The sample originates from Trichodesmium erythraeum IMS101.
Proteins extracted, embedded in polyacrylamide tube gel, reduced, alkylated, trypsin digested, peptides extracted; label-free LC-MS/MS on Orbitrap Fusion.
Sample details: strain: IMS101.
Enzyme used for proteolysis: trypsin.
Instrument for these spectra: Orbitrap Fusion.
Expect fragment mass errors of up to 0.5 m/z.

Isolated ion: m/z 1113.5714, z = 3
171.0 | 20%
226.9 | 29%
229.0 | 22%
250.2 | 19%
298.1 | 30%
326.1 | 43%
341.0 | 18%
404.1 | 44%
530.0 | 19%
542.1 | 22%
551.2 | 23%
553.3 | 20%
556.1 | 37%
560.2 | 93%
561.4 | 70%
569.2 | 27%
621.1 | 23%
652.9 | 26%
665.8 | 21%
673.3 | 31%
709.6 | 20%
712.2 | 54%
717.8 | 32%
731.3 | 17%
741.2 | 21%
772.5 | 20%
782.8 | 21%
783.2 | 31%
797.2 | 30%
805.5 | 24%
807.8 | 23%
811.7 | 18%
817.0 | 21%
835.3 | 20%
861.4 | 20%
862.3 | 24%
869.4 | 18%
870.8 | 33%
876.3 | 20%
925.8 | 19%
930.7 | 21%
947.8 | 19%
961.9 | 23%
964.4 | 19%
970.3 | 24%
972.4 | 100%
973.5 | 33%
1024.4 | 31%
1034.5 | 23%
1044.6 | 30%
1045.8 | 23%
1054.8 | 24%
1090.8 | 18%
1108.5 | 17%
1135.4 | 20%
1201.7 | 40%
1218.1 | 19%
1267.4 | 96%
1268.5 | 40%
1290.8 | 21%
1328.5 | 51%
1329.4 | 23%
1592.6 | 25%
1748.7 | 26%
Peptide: IAIADGHFAQGGEPEVFTAVEQVAEVLGVTQR
P(correct): 90%
Modifications: none
Formula: C148H232N40O48
Mass error: -0.6 ppm
Bonds covered: 10 of 31
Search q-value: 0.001
Protein: Amidase (Tery_4203, Q10X19)
Location: 264-295
Species: Trichodesmium erythraeum
Precursor neutral mass: 3337.692 Da
Order not fixed by the main ion series: I1-I3, A4-Q10, G11-E13, P14-V16, T18-V20, E21-V23, A24-V26, G28-V29, T30-R32
Fragment ions: y9 at 972.4; b13 at 1267.4; y5 at 560.2; y12 at 1328.5; y3 at 404.1; b13 M+1 at 1268.5; y9 M+1 at 973.5; b17++ at 870.8; b10 at 1024.4; y6 at 673.3; b16++ at 797.2; b3 at 298.1; b16 at 1592.6; y12 M+1 at 1329.4; y5-H2O at 542.1; b17-H2O++ at 861.4; b19-NH3++ or b19-H2O++ at 947.8